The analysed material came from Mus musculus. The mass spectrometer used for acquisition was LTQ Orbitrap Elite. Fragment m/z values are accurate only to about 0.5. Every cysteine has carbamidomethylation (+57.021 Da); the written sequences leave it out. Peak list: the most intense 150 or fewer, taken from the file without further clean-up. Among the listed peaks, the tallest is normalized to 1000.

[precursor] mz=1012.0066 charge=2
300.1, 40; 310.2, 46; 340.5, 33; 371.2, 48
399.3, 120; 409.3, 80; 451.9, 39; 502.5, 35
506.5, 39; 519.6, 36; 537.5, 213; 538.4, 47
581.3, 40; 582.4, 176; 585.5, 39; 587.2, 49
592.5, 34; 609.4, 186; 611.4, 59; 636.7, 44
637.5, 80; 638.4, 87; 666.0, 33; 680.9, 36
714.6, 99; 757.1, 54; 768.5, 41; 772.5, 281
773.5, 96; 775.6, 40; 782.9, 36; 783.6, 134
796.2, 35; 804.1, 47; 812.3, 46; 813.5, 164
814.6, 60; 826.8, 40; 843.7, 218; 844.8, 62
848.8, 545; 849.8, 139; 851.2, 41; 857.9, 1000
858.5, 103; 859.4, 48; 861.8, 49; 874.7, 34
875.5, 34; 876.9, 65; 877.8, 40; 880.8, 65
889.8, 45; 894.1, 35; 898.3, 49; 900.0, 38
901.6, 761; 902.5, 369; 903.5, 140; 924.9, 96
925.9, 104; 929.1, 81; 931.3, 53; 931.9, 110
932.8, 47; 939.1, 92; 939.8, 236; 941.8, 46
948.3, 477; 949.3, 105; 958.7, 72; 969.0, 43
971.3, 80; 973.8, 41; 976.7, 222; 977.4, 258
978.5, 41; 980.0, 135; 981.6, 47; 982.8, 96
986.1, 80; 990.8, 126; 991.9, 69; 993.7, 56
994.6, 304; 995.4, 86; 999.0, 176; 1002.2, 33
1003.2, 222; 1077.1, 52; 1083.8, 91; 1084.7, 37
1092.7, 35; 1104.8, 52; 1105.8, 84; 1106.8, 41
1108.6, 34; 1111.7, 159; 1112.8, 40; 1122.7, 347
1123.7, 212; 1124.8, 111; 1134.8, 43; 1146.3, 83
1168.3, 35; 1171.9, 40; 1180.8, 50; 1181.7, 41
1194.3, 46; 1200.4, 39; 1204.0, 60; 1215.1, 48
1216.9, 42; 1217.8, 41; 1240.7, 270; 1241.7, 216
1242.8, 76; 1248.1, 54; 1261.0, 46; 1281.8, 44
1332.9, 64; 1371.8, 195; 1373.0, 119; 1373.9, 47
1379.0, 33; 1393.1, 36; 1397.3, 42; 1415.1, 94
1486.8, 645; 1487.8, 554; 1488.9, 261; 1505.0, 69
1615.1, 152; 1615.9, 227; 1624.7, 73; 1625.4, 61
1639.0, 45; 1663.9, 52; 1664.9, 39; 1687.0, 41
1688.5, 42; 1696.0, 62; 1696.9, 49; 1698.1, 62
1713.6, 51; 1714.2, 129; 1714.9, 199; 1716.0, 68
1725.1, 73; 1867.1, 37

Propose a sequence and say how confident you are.
(-nh3)-CRVPIYEPLEMDKVYK
Estimated confidence: high, 99%
Competing matches: n/a

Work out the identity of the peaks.
- y2 +YK, 310.2
- y3 +V, 409.3
- y4 +K, 537.5
- y6 +MD, 783.6
- y9 +PLE, 1122.7
- b3 +(-nh3)-CRV, 399.3
- b5 +PI, 609.4
- b6 +Y, 772.5
- b7 +E, 901.6
- b9 +PL, 1111.7
- b10 +E, 1240.7
- b11 +M, 1371.8
- b12 +D, 1486.8
- b14(2+) +KV, 857.9
- b15(2+) +Y, 939.1
- y9-H2O, 1104.8
- y9-NH3, 1105.8
- b5-NH3, 592.5
- b8-NH3, 981.6
- b14-H2O, 1696.0
- a3, 371.2
- prec-H2O(2+), 1003.2
- y4 isotope, 538.4
- b6 isotope, 773.5
- b7 isotope, 902.5
- y9-NH3 isotope, 1106.8
- b9 isotope, 1112.8
- y9 isotope, 1123.7
- b10 isotope, 1241.7
- b11 isotope, 1373.0
- b12 isotope, 1487.8

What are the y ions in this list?
y2, y3, y4, y6 and y9.

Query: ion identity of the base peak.
Identity of m/z 857.9: b14(2+) - the first 14 residues (CRVPIYEPLEMDKV), charge 2+.

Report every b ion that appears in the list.
b3, b5, b6, b7, b9, b10, b11, b12, b14 and b15.

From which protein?
5'-nucleotidase (Nt5e, Q61503), residues 481 to 496.